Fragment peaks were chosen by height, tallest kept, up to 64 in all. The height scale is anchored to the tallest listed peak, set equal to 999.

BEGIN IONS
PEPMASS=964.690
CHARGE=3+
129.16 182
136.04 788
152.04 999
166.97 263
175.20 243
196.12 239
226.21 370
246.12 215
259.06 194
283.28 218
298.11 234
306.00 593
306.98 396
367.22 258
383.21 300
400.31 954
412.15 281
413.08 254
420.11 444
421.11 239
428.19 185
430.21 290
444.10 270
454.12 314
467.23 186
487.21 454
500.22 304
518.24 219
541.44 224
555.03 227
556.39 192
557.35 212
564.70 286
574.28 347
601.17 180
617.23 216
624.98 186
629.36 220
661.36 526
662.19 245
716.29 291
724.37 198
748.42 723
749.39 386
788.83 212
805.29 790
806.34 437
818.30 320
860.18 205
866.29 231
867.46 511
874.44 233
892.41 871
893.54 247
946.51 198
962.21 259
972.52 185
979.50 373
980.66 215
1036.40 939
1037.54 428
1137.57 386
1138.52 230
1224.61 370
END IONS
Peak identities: 175.20 = y(1) +R; 246.12 = y(2) +A; 400.31 = y(4) +PG; 487.21 = y(5) +S; 574.28 = y(6) +S; 661.36 = y(7) +S; 748.42 = y(8) +S; 805.29 = y(9) +G; 979.50 = y(11) +SS; 1137.57 = y(13) +TG; 1224.61 = y(14) +S; 430.21 = b(6); 1036.40 = b(14); 556.39 = y(6)-H2O; 557.35 = y(6)-NH3; 724.37 = y(17)-H3PO4++; 412.15 = b(6)-H2O; 500.22 = b(7)-NH3; 818.30 = b(11)-NH3; 874.44 = y(10)-H2O or b(12)-H2O; 892.41 = y(10) or b(12); 662.19 = y(7) 13C; 749.39 = y(8) 13C; 806.34 = y(9) 13C; 980.66 = y(11) 13C; 1037.54 = b(14) 13C; 1138.52 = y(13) 13C
Rank 1: GGGGNSSSSGSGSGS(ph)GSGS(ph)PSTGSSGSSSSPGAR [doubtful, 25%]; GGGGNSSSSGSGS(ph)GSGSGS(ph)PSTGSSGSSSSPGAR [doubtful, 20%]; GGGGNSSSSGSGSGSGS(ph)GS(ph)PSTGSSGSSSSPGAR [doubtful, 10%]; GGGGNSSSSGS(ph)GSGSGSGS(ph)PSTGSSGSSSSPGAR [doubtful, 10%]
Neutral mass: 2891.048 Da

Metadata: Sample species: Mus musculus. The peptides were measured on Orbitrap Fusion Lumos. The fragment scans are low resolution (about ±0.5 m/z).